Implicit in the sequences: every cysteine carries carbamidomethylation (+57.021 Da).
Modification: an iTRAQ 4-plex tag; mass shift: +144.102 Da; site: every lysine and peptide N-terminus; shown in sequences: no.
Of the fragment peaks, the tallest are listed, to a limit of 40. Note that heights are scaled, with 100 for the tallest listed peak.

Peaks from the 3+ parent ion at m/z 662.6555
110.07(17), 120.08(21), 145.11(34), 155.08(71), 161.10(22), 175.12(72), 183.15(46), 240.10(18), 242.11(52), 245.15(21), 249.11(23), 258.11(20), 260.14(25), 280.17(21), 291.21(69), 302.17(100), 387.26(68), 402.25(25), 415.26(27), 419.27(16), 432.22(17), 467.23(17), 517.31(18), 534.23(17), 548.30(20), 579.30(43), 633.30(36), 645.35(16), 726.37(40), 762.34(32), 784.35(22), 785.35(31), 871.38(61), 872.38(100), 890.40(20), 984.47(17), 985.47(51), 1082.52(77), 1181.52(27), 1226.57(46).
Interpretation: DATSNEQQELFCQK (secure, 99%)
Modified residues: only the fixed ones
Elemental formula: C77[13C]6H132N22[15N]2O30S
Error: +2.2 ppm
Bond coverage: 9 of 13
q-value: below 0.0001
Source protein: Serine/threonine-protein phosphatase 2A 56 kDa regulatory subunit alpha isoform (Ppp2r5a, Q6PD03)
Position in protein: 61-74
Neutral mass: 1984.945 Da
Order taken from the database: A2-T3, S4-N5, Q8-L10
Marked peaks:
872.38  b7-H2O
291.21  y1
579.30  y3
726.37  y4
633.30  b5
145.11  whole tag
762.34  b6
260.14  b1
402.25  y2-NH3
120.08  F immonium
890.40  b7
432.22  b3
419.27  y2

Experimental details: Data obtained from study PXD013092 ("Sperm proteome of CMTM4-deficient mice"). Species of origin: Mus musculus. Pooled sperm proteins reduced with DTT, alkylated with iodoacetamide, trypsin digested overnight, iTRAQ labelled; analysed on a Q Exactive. Sample details: material: sperm; itraq mix: Cmtm4 knockout and wild type. The peptides come from proteins digested with trypsin. Spectra were acquired on Q Exactive.